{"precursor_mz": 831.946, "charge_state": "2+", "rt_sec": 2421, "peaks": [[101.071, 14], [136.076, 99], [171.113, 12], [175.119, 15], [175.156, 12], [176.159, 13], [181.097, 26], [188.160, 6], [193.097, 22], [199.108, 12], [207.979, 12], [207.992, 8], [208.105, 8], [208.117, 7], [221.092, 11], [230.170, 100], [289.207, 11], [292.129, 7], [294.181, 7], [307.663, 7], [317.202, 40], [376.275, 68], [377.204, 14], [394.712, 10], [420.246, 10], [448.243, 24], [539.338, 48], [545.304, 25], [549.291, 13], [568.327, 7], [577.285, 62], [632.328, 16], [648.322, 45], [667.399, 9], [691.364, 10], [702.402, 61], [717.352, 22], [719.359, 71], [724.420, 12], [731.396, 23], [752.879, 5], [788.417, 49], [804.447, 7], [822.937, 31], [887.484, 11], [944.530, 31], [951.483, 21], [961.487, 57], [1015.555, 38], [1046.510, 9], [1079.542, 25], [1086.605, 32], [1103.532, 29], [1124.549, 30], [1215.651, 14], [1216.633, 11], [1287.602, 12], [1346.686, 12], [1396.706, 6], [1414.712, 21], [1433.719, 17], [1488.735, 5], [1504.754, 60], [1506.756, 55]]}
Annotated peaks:
136.076,immonium Y
230.170,cleaved tag
289.207,a1
317.202,b1
376.275,y1
420.246,a2
448.243,b2
539.338,y2
549.291,a3
577.285,b3
648.322,b4
691.364,a5
702.402,y3
719.359,b5
822.937,parent-H2O 2+
944.530,y5
961.487,b7
1086.605,y7
1124.549,b8
1215.651,y8
1287.602,b9
1346.686,y9
Candidates:
1. (+229.16)-SMEAALEYYK(+229.16) (0.99)
Calculated monoisotopic mass: 1661.8740 Da | Share of listed intensity explained: 56% | Cleavages seen: 8 of 9 | Protein's organism: Oceanidesulfovibrio marinus | Neutral mass: 1661.877 Da | Order not shown by the fragments: L6-E7
Probable second peptide in the scan: (+229.16)-M(+15.99)PSAVGYQPTLGTDLGDLQER/3 at m/z 831.76, with y1 175.119, y4 545.304, b4 632.328, y6 717.352, b5 731.396, b6 788.417, b7 951.483, y9 1046.510, b8 1079.542, y10 1103.532, y13 1414.712

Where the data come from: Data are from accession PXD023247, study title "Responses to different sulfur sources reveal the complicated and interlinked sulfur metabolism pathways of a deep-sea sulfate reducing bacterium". Sample organism: Oceanidesulfovibrio marinus. Digestion: trypsin. Spectra were acquired by HCD fragmentation; the instrument was Q Exactive Plus.